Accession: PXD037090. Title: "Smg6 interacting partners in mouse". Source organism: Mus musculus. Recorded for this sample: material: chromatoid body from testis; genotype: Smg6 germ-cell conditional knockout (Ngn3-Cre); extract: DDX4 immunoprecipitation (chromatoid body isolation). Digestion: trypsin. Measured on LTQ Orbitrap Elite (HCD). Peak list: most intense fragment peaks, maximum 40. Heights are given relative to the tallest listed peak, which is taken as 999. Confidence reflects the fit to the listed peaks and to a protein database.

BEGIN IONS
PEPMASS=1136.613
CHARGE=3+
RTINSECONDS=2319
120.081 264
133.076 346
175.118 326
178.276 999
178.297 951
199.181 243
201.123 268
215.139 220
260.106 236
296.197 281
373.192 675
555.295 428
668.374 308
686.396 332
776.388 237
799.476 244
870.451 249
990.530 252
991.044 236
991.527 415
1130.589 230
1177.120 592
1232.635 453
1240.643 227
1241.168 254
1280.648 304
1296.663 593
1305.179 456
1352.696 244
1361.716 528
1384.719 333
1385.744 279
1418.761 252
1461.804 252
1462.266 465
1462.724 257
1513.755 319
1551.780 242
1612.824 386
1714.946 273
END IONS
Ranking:
1. LMQLSLIQQGTVDGIVVVESGHLTLENC(cam)LLK (fairly confident)
Calculated mass: 3406.8204 Da | Bonds covered: 12 of 30 | Source protein: Testicular spindle-associated protein SHCBP1L (Shcbp1l, Q3TTP0) | Residues: 460-490 | Precursor neutral mass: 3406.817 Da | Order not shown by the fragments: L1-Q3, S5-L6, G10-D13, G14-V17, S20-L23, T24-L25, E26-K31
Fragment assignments: 201.123 -> int(LS) | 215.139 -> int(LT) | 260.106 -> int(MQ) | 373.192 -> b3 | 555.295 -> b5-18 | 668.374 -> b6-18 | 686.396 -> b6 | 776.388 -> y6 | 799.476 -> b7 | 990.530 -> y8 | 991.044 -> y18^2 | 1130.589 -> prec-18^3 | 1177.120 -> y22^2 | 1232.635 -> y23-17^2 | 1241.168 -> y23^2 | 1280.648 -> y11-17 | 1296.663 -> y24-17^2 | 1305.179 -> y24^2 | 1352.696 -> y25-18^2 | 1361.716 -> y25^2 | 1384.719 -> y12 | 1461.804 -> y27^2 | 1513.755 -> y13 | 1612.824 -> y14